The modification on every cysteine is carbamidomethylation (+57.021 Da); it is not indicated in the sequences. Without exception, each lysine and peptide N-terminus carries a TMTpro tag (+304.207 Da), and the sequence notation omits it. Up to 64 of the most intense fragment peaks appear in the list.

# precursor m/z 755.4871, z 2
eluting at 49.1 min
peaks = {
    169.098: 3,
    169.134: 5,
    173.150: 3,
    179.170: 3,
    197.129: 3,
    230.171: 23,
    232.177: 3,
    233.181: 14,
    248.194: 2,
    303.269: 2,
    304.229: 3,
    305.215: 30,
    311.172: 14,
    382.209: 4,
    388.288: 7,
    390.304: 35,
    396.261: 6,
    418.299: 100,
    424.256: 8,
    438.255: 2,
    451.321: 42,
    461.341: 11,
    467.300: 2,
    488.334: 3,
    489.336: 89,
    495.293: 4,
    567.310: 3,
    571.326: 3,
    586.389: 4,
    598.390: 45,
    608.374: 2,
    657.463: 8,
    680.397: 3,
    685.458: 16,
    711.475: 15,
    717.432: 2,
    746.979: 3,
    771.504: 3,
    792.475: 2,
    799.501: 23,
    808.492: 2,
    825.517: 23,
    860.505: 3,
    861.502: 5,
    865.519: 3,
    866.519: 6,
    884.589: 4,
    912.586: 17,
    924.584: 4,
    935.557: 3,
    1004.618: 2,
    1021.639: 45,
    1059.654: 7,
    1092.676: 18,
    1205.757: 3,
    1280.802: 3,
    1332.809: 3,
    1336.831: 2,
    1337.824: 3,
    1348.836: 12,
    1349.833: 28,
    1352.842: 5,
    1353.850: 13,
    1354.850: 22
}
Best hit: LAPVNIFK
Match confidence: confident, 99%
Competing matches: none close
Calculated mass: 1508.9576 Da
Explained intensity: 74%
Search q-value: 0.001
Protein match: T-complex protein 1 subunit beta (CCT2, P78371)
Residues: 6-13
Organism: Homo sapiens
Residues whose order the peaks leave open: none
Identified fragments:
- AP internal, 169.098
- PV-CO internal, 169.134
- PV internal, 197.129
- whole tag, 305.215
- PVN internal, 311.172
- APVN internal, 382.209
- a1, 390.304
- b1, 418.299
- PVNI internal, 424.256
- y1, 451.321
- a2, 461.341
- b2, 489.336
- PVNIF internal, 571.326
- b3, 586.389
- y2, 598.390
- a4, 657.463
- b4, 685.458
- y3, 711.475
- precursor-NH3(2+), 746.979
- a5, 771.504
- b5, 799.501
- y4-NH3, 808.492
- y4, 825.517
- a6, 884.589
- b6, 912.586
- y5, 924.584
- y6-NH3, 1004.618
- y6, 1021.639
- b7, 1059.654
- y7, 1092.676

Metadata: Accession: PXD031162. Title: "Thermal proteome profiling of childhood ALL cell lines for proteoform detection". The sample material stems from Homo sapiens. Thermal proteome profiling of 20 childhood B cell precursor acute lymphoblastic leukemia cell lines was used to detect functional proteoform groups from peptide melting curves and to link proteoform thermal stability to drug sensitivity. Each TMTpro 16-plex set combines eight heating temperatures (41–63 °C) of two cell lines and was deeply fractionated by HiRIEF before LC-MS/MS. Sample conditions: material: cells; health: childhood B cell precursor acute lymphoblastic leukemia; extract: soluble protein after heat treatment; fraction: 56. Protein cleavage by trypsin. Spectra were recorded on Q Exactive HF using HCD fragmentation.